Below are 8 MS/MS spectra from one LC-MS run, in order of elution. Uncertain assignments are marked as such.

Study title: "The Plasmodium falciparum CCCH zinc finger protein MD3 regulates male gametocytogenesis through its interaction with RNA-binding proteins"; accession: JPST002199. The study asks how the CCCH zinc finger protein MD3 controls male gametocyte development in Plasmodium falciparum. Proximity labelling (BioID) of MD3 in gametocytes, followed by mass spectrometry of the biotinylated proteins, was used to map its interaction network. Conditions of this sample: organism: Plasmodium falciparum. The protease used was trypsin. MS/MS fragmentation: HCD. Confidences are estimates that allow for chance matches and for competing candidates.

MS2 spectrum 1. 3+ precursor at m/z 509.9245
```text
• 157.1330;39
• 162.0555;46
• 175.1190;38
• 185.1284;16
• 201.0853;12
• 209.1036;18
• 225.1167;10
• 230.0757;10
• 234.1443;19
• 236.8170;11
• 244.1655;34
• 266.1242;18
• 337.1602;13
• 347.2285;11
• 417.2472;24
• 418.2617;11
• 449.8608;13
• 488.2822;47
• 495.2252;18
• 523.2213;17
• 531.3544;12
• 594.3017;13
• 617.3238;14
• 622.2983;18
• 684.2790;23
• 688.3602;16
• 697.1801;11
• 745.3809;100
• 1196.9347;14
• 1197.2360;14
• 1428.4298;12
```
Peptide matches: no reliable match

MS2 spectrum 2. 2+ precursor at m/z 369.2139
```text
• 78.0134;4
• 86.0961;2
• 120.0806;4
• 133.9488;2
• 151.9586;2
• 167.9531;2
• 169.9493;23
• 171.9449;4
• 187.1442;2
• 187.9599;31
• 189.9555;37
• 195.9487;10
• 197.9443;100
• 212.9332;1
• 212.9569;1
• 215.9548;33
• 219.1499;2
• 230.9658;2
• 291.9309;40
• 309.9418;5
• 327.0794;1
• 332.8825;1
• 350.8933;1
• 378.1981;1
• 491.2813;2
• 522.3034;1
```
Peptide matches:
#1 FVLSSGK [55%]
Annotated peaks: y4 (378.1981), y5 (491.2813), a2 (219.1499), L/I immonium (86.0961), F immonium (120.0806)

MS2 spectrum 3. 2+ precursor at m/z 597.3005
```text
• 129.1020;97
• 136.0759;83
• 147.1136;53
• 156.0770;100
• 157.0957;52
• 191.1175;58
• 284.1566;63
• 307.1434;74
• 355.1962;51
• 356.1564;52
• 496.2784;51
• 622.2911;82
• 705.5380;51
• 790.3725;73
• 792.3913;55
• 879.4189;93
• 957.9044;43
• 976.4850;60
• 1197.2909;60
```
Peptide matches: unassigned

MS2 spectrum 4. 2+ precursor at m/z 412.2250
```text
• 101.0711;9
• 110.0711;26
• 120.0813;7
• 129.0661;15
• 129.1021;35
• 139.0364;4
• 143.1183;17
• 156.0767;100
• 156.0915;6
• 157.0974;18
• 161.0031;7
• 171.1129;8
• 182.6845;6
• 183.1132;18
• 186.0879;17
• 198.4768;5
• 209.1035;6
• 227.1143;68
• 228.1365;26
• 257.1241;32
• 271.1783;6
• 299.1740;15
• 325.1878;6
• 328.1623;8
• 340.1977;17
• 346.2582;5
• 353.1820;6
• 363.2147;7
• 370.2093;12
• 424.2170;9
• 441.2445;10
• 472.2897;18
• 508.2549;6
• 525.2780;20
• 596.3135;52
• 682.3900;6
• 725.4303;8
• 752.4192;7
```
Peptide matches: unidentified

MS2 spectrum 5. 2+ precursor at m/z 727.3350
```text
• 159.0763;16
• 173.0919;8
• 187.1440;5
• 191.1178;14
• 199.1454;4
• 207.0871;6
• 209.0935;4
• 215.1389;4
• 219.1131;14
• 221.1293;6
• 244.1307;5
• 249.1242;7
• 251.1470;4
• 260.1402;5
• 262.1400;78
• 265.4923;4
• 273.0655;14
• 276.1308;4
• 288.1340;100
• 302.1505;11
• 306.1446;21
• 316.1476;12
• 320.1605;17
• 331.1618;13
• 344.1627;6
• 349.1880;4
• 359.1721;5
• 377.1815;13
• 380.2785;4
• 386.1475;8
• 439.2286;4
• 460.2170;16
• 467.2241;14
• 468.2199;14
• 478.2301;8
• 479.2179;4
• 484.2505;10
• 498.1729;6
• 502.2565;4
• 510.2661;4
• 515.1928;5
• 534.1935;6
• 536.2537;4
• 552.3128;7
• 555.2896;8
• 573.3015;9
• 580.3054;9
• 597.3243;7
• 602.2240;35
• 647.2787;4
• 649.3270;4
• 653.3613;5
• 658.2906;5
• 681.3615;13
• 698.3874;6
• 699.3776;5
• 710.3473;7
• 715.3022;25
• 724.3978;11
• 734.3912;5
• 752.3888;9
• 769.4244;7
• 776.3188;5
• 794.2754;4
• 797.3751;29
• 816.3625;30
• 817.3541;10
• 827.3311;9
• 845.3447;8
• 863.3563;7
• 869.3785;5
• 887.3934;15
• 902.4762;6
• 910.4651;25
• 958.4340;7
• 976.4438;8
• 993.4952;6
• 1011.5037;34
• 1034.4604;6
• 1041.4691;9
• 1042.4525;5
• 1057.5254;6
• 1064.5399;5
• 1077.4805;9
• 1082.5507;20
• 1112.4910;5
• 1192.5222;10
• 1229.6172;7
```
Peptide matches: not identified

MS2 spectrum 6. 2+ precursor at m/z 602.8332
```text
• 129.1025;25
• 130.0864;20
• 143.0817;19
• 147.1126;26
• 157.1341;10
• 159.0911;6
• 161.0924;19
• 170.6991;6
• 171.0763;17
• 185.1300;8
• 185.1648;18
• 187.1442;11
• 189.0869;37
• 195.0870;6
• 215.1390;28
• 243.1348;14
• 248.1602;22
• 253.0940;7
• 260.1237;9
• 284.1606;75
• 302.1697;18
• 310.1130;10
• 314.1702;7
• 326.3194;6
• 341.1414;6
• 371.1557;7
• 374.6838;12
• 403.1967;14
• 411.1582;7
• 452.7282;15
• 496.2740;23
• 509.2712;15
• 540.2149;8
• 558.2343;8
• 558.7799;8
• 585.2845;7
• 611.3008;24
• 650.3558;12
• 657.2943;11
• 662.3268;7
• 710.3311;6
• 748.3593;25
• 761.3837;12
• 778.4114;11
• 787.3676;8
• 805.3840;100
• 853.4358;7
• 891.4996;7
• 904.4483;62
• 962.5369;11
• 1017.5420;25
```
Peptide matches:
#1 ELALQTSAMIK [90%]
Elemental formula: C52H93N13O17S
Annotated peaks: y1 (147.1126), y6 (650.3558), y7 (778.4114), y8 (891.4996), y9 (962.5369), b2 (243.1348), b3 (314.1702), y1-H2O (129.1025), y1-NH3 (130.0864), y7-NH3 (761.3837), a2 (215.1390)

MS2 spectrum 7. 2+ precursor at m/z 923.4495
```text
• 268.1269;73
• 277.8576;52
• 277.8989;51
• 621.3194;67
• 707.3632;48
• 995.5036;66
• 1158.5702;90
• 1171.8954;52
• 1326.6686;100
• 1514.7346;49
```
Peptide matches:
#1 FSPTSPAYSISSPVYDK [90%]
Elemental formula: C85H124N18O28
Annotated peaks: y5 (621.3194), y9 (995.5036), y10 (1158.5702), y12 (1326.6686), y14 (1514.7346)

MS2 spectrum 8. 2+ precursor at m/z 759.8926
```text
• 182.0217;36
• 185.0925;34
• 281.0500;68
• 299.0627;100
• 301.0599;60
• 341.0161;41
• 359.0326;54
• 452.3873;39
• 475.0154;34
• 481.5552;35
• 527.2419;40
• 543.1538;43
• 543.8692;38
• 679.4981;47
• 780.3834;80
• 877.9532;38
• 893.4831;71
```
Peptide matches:
#1 VPSENVLGEVGSGFK [60%]
Annotated peaks: y8 (780.3834), y9 (893.4831), b5 (527.2419)